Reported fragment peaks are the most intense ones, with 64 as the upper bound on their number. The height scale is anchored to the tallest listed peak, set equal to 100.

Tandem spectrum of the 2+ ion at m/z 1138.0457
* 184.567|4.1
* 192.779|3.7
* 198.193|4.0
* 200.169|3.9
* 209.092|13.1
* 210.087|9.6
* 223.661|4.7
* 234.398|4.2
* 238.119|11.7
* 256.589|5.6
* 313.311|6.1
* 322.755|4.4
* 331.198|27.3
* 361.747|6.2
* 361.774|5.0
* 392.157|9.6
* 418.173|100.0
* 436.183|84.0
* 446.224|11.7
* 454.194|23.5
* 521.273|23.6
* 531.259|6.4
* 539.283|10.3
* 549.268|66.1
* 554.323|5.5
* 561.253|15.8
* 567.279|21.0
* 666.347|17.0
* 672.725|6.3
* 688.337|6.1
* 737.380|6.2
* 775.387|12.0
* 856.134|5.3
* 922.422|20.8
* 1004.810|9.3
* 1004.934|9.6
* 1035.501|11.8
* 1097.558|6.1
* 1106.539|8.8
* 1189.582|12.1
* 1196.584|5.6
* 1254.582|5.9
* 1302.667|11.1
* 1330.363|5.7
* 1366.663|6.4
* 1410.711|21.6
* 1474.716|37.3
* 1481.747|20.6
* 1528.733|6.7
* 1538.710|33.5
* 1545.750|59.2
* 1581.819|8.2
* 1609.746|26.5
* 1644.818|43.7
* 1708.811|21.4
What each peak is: y3 +PSK (331.198); y4 +D (446.224); y5 +D (561.253); y7 +TL (775.387); y8 +M[+15.9949] (922.422); y9 +I (1035.501); y10 +A (1106.539); y12 +IM[+15.9949] (1366.663); y14 +GD (1538.710); y15 +A (1609.746); y16 +V (1708.811); b2 +[-17.0265]-QP (209.092); b5 +GST (454.194); b6 +I (567.279); b7 +V (666.347); b8 +A (737.380); y11-CH4SO (1189.582); y12-CH4SO (1302.667); y14-CH4SO (1474.716); y15-CH4SO (1545.750); y16-CH4SO (1644.818); b5-H2O (436.183); b6-H2O (549.268); a3 (238.119); a6 (539.283)
Peptide matches:
1) [-17.0265]-QPGSTIVAGDIM[+15.9949]AIM[+15.9949]TLDDPSK 99%
Mods: cyclisation to pyroglutamate on the N-terminus, oxidation on M12 and oxidation on M15
Formula: C96H159N23O36S2
Calculated monoisotopic mass: 2274.0760 Da
Explained intensity: 65%
Bond coverage: 13 of 21
Taxon: Saccharomyces cerevisiae
Observed mass: 2274.077 Da
Order not shown by the fragments: Q1-P2, G3-T5, G9-D10, I11-M12, T16-L17, P20-K22

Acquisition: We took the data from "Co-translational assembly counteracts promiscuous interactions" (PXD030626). Organism(s): Saccharomyces cerevisiae. The peptides result from digestion with trypsin. The instrument used was Orbitrap Fusion Lumos. The peak lists were processed by MaxQuant, which moves fragments of known charge to their 1+ m/z.